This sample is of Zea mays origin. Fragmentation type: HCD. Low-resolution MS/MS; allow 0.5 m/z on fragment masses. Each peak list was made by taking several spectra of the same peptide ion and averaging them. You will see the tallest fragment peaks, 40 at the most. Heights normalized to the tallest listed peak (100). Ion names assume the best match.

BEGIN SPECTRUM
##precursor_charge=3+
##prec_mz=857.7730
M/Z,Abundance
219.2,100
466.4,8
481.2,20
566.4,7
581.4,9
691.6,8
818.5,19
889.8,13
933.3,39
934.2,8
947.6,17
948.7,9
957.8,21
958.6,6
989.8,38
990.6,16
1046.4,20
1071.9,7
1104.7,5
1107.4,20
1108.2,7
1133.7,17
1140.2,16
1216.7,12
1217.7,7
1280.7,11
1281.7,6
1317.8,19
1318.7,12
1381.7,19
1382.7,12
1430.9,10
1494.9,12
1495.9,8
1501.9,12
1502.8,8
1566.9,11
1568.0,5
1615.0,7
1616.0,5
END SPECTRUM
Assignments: 818.5 [y7], 947.6 [y8 +E], 1133.7 [y10 +SV], 1280.7 [y11 +M[+15.9949]], 1381.7 [y12 +T], 691.6 [y12^2], 1494.9 [y13 +L], 889.8 [y16^2 +VLA], 933.3 [y17^2 +S], 989.8 [y18^2 +L], 1046.4 [y19^2 +I], 481.2 [b4], 566.4 [a5], 948.7 [y8 13C], 1281.7 [y11 13C], 1382.7 [y12 13C], 1495.9 [y13 13C]
Peptide: YMADILSVLALTM[+15.9949]SVEGERESLK
Match probability: 99%
Mods: oxidation on M13
Calculated monoisotopic mass: 2570.2972 Da